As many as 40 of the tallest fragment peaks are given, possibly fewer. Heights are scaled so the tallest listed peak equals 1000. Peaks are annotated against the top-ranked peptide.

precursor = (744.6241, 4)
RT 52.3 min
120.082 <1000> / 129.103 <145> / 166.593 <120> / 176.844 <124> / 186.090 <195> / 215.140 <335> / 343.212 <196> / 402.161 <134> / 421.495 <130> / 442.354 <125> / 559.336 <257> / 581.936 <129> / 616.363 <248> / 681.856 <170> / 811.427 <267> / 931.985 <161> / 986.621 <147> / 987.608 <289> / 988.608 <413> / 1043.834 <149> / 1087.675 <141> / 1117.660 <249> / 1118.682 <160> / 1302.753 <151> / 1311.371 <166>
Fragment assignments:
m/z 1117.660: y10+
m/z 559.336: y10++
m/z 616.363: y11++
m/z 1302.753: y12+
m/z 129.103: y1-H2O+
m/z 215.140: a2+
m/z 120.082: Imm-F
Sequence: ELFFDAEHFFDGFAANPDYALAVLKK
Reliability: 60%
Measured neutral mass: 2974.467 Da

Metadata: Digestion: trypsin. Instrument: Orbitrap Exploris 480; fragmentation: HCD.